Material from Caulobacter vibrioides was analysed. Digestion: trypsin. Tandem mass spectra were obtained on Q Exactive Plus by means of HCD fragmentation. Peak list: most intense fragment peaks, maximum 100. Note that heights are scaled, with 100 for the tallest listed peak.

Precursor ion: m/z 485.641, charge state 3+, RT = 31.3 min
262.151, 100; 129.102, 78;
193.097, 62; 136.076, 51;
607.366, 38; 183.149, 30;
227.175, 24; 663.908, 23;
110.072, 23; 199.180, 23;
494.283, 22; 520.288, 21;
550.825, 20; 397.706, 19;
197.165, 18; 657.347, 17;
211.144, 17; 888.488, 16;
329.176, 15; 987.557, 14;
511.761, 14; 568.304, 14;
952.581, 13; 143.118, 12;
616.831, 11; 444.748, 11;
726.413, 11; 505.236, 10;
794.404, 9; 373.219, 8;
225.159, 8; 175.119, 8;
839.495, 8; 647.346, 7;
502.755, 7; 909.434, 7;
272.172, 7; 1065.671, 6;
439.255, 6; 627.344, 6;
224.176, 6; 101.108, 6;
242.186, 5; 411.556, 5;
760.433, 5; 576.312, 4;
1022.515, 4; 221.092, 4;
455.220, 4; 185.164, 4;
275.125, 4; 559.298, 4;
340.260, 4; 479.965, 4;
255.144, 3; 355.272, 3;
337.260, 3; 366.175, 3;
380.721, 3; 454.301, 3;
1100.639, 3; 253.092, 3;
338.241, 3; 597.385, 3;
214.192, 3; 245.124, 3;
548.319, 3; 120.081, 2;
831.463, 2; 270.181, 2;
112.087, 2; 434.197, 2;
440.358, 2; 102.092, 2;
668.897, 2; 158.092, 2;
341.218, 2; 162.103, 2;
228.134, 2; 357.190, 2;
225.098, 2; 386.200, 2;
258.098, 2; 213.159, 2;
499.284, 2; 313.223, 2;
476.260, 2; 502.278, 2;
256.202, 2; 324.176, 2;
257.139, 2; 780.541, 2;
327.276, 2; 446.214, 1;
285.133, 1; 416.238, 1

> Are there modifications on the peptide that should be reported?
Yes - methylation on K9.

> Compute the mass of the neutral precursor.
Evaluating 3 × (m/z − 1.00728) gives 1453.901 Da.

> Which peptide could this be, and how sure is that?
KLLIVGALK[Methyl]AGDSR
Chance of being right: 90%
Not ruled out: none

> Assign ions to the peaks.
y2 262.15 | y12++ 607.37 | y13++ 663.91 | y10++ 494.28 | y11++ 550.83 | y9 888.49 | y10 987.56 | y9++ 444.75 | y5 505.24 | b2-NH3 225.16 | y1 175.12 | y6 647.35 | b2-H2O 224.18 | a1 101.11 | b2 242.19 | y7 760.43 | int. LLI 340.26 | p-NH3+++ 479.97 | b3 355.27 | b3-H2O 337.26 | y7++ 380.72 | y11 1100.64 | b3-NH3 338.24 | b12++ 597.39 | a2 214.19 | y2-NH3 245.12 | y8 831.46 | int. IVG 270.18 | R-NH3 immonium 112.09 | y4 434.20 | y1-NH3 158.09 | int. IVGA 341.22 | int. VGA 228.13 | int. K[Methyl]AGD 386.20 | y6++ 324.18 | a3 327.28 | y8++ 416.24

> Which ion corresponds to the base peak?
The identity of the m/z 262.151 peak is y2: the last 2 residues (SR), charge 1+.

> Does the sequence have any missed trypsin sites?
1 in total, after K1.